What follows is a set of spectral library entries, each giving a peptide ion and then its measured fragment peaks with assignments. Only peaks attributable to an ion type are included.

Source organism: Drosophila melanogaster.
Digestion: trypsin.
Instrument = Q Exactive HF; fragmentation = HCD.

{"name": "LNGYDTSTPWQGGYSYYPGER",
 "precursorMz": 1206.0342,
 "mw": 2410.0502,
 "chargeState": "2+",
 "peaks": {"175.119": [3, "y1"], "228.134": [3, "b2"], "458.237": [36, "y4"], "621.302": [14, "y5"], "834.372": [4, "b8-H2O"], "871.402": [10, "y7"], "1091.485": [8, "y9"], "1148.499": [28, "y10"], "1259.541": [6, "y11-NH3"], "1276.567": [9, "y11"], "1462.644": [5, "y12"], "1542.663": [6, "y13-NH3"], "1559.693": [100, "y13"], "1660.730": [12, "y14"], "1747.750": [11, "y15"], "1848.822": [6, "y16"], "1963.829": [12, "y17"]}}
Estimated probability: 99%

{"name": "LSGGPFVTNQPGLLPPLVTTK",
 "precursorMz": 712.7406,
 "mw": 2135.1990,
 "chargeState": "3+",
 "peaks": {"155.082": [6, "GP internal"], "173.128": [4, "a2"], "201.123": [5, "b2"], "212.103": [2, "GGP internal"], "216.097": [2, "TN internal"], "243.109": [2, "NQ internal"], "268.165": [10, "PGL internal"], "308.196": [3, "LPP internal"], "315.168": [2, "b4"], "344.160": [4, "TNQ internal"], "378.237": [8, "y7++"], "407.267": [7, "PPLV internal"], "508.317": [3, "PPLVT internal"], "559.288": [6, "b6"], "640.344": [4, "b7-H2O"], "737.460": [5, "y7-H2O"], "741.387": [3, "b8-H2O"], "755.467": [100, "y7"], "868.549": [15, "y8"], "873.447": [2, "b9"], "981.635": [2, "y9"], "984.486": [6, "b10-NH3"], "1001.509": [11, "b10"], "1038.651": [5, "y10"], "1135.708": [19, "y11"], "1138.554": [4, "b12-NH3"], "1155.575": [6, "b12"]}}
Estimated probability: 99%